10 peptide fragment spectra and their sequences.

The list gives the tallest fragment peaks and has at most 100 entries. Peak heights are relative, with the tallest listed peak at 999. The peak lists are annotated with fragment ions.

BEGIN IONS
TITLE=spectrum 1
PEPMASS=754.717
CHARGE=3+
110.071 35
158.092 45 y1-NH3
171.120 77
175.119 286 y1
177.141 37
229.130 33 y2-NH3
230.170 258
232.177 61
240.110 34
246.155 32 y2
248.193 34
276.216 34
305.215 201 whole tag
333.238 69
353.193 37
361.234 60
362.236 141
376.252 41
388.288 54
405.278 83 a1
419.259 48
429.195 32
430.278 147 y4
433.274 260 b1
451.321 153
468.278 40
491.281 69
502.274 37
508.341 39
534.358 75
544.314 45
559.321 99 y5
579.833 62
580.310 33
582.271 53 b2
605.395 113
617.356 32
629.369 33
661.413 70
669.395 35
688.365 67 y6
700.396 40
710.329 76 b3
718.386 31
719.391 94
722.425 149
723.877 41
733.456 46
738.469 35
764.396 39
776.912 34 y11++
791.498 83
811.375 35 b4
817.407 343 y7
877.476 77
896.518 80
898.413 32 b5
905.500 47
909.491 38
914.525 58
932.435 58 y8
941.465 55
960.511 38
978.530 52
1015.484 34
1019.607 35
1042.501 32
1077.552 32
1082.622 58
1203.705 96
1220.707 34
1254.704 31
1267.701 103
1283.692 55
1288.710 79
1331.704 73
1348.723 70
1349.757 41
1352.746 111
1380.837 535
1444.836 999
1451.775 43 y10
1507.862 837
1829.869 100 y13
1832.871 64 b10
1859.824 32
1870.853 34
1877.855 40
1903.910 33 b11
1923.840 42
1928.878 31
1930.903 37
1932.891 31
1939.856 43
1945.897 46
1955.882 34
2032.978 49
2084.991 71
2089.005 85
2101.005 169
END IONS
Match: [+304.2071]-QC[+45.9877]QTSK[+304.2071]DEEEALAR
Match probability: 0.90
Precursor neutral mass: 2261.129 Da

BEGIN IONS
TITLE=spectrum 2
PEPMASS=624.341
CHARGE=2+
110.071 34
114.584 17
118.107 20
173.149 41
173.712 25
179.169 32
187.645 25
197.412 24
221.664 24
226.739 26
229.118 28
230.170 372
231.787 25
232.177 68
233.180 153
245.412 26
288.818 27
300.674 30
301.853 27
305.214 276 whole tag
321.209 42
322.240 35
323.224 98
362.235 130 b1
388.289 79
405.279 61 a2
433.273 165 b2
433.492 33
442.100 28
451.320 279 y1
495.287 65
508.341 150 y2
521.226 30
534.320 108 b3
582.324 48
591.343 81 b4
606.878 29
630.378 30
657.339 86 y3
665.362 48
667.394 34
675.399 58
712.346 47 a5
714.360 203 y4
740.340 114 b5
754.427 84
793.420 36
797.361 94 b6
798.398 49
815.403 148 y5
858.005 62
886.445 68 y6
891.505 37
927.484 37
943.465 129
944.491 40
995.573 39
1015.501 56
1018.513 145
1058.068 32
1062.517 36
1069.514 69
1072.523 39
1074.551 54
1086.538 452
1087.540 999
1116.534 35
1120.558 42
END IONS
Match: [+304.2071]-GATGC[+45.9877]GK[+304.2071]
Match probability: 0.90
Precursor neutral mass: 1246.667 Da

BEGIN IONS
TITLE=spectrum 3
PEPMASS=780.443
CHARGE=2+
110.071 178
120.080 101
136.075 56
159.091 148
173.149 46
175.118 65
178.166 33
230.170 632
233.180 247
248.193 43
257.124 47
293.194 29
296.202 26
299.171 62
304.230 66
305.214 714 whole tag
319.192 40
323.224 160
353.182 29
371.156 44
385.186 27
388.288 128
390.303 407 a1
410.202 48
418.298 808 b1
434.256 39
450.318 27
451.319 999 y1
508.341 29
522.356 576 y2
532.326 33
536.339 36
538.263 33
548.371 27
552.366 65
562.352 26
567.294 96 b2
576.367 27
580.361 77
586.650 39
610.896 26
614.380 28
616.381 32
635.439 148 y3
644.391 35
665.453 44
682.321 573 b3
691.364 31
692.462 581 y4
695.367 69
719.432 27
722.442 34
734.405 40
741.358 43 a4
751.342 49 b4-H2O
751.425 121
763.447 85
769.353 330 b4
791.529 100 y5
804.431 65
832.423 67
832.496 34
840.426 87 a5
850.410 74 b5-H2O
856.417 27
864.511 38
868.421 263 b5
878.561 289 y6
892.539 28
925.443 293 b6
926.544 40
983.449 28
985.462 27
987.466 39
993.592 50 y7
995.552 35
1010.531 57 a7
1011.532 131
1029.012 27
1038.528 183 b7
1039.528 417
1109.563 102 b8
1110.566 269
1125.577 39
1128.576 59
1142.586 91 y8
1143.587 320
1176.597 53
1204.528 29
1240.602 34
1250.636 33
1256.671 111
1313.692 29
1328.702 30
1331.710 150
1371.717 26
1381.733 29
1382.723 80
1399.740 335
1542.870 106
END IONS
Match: [+304.2071]-IC[+45.9877]DSVGLAK[+304.2071]
Match probability: 0.90
Precursor neutral mass: 1558.871 Da

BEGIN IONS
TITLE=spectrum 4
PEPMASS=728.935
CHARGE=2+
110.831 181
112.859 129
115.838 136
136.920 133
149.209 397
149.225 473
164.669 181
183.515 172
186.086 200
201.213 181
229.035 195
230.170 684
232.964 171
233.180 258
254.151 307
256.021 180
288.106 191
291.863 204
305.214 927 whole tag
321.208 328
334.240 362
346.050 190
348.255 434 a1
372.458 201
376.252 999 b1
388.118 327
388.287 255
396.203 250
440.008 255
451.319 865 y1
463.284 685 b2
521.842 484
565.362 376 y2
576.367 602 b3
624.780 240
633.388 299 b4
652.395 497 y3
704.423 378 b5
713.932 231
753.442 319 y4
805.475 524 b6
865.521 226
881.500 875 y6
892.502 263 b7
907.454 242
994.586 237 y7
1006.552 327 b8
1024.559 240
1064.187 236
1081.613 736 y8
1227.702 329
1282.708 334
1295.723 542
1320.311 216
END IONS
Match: [TMTpro]-ASIGATSNK[TMTpro]
Match probability: 0.99
Precursor neutral mass: 1455.855 Da

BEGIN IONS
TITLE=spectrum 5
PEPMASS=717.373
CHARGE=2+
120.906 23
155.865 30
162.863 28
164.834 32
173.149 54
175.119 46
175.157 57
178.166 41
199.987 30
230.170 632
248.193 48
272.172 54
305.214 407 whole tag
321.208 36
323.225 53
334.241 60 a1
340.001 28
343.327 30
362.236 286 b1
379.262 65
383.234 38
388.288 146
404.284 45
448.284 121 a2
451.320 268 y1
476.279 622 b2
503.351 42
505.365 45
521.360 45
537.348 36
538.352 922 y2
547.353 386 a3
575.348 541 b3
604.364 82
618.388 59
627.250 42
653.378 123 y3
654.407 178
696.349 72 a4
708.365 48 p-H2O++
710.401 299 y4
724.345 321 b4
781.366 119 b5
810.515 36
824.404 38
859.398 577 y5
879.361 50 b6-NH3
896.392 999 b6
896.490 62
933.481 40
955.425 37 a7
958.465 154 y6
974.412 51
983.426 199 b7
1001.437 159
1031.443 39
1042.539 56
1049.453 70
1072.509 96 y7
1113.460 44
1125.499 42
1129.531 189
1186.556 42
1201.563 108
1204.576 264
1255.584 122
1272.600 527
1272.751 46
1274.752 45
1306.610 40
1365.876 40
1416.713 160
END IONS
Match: [+304.2071]-GNVC[+45.9877]GDSK[+304.2071]
Match probability: 0.90
Precursor neutral mass: 1432.731 Da

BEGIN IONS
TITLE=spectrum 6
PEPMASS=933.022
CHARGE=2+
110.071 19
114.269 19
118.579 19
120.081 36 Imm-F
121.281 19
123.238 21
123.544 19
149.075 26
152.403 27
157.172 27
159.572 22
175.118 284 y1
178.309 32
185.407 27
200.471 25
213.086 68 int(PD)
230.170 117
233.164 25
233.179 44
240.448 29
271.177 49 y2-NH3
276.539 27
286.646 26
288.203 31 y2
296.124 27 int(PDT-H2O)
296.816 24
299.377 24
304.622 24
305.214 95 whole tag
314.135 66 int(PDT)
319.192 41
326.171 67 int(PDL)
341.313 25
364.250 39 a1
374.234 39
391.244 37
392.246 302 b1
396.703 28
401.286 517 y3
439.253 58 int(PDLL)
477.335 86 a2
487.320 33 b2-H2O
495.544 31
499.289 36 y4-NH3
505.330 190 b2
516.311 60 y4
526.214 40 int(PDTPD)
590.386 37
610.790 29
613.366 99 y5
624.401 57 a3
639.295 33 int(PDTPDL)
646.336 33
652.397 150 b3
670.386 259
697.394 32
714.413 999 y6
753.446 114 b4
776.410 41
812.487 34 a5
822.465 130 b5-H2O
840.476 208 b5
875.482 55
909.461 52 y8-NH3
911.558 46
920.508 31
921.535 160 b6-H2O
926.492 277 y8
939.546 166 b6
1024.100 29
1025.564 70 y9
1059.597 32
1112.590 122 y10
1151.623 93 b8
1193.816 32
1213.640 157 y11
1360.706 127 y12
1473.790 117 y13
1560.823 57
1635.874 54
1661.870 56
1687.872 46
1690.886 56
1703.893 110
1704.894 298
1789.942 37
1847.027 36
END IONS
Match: [TMTpro]-SIFTSVPDTPDLLR
Match probability: 0.99
Precursor neutral mass: 1864.029 Da

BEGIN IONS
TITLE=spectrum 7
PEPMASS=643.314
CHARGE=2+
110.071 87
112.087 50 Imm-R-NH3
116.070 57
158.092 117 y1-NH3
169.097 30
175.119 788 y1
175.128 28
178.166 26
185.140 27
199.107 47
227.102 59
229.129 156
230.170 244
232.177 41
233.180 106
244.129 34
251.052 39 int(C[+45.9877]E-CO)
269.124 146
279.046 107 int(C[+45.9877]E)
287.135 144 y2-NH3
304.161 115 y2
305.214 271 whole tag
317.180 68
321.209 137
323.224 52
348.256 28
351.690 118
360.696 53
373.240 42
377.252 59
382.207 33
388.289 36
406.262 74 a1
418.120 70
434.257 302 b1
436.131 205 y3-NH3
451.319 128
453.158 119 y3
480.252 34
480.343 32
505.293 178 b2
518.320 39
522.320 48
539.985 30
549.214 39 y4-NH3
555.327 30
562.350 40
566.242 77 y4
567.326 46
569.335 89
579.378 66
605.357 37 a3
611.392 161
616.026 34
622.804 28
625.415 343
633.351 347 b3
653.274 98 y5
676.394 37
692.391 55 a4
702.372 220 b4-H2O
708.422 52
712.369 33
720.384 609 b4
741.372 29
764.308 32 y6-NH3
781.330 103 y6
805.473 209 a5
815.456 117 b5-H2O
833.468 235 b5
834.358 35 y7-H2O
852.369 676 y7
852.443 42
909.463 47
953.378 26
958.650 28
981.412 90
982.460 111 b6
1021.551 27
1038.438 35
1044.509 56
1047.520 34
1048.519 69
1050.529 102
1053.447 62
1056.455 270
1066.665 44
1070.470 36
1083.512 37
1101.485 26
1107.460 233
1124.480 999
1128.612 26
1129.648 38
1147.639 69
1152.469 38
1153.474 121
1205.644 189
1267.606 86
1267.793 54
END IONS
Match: [+304.2071]-EAQSIC[+45.9877]ER
Match probability: 0.90
Precursor neutral mass: 1284.613 Da

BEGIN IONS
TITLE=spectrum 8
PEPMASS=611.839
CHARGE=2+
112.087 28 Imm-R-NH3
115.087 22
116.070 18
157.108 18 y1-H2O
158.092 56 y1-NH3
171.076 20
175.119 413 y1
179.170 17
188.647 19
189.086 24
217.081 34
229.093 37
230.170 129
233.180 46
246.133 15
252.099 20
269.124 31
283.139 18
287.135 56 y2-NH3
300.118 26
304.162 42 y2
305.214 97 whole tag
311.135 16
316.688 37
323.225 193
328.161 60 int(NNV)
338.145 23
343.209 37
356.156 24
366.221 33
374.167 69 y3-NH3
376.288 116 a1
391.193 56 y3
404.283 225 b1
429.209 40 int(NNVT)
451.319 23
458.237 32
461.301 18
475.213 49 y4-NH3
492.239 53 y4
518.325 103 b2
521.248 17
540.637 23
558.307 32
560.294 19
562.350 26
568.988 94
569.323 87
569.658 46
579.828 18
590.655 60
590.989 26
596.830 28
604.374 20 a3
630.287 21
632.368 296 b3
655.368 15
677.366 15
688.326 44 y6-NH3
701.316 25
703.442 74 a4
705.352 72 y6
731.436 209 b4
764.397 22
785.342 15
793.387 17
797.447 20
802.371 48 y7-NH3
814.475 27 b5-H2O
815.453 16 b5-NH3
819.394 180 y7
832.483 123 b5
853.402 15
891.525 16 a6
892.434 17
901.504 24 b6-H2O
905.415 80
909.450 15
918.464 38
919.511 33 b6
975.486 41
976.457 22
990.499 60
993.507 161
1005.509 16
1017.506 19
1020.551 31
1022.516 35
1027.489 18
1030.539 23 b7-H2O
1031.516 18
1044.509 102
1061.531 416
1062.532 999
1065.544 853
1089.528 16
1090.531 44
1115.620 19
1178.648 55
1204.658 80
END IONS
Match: [TMTpro]-VNNVTSER
Match probability: 0.99
Precursor neutral mass: 1221.663 Da

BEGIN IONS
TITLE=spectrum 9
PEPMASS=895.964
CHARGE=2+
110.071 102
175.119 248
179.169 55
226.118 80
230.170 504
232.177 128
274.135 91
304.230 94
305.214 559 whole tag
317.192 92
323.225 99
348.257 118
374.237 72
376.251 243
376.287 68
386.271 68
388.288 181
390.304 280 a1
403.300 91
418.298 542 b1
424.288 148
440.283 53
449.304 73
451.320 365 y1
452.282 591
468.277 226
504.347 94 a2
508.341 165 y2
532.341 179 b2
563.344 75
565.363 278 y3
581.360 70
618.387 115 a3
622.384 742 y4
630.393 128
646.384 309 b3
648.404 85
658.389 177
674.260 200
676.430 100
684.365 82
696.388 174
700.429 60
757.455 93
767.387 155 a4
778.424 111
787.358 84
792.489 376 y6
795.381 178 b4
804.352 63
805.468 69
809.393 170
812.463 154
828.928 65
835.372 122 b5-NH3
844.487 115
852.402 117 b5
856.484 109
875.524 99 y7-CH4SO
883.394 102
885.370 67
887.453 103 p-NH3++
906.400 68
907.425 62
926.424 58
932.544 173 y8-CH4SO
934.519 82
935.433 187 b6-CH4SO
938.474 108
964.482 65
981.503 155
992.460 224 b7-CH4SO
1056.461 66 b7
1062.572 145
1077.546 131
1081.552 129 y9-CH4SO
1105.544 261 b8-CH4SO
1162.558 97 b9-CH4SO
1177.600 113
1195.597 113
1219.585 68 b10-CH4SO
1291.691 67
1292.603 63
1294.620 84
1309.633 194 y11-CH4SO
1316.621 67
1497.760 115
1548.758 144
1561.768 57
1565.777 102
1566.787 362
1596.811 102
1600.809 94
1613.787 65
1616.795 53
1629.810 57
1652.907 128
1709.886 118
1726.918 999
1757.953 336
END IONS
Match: [+304.2071]-LNNC[+45.9877]GM[+15.9949]GIGGGK[+304.2071]
Match probability: 0.90
Precursor neutral mass: 1789.913 Da

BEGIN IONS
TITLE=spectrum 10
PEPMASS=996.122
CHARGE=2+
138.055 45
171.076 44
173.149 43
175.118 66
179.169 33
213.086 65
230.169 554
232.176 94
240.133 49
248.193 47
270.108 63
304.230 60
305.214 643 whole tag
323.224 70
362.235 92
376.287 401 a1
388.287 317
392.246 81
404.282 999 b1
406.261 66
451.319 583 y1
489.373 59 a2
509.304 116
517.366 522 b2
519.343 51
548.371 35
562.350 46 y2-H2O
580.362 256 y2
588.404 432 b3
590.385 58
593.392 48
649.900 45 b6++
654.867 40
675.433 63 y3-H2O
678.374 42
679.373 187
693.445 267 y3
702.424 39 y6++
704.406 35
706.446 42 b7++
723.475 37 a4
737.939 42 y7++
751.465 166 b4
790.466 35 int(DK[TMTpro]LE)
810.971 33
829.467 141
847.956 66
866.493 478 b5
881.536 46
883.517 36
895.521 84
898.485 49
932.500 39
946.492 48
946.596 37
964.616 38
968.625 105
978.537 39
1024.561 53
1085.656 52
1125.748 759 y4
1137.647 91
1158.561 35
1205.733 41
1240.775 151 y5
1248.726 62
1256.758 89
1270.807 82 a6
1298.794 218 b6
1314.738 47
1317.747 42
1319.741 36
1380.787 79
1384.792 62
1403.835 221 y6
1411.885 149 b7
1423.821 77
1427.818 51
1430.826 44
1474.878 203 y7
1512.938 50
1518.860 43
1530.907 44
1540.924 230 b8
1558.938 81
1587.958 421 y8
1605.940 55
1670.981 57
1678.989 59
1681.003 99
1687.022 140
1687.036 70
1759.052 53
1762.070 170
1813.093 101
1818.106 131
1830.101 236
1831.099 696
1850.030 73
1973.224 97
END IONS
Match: [TMTpro]-VLAYDK[TMTpro]LEK[TMTpro]
Match probability: 0.99
Precursor neutral mass: 1990.229 Da

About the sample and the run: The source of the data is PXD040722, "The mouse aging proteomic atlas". This one is from Mus musculus. Digestion enzyme: trypsin. Recorded on Orbitrap Fusion Lumos.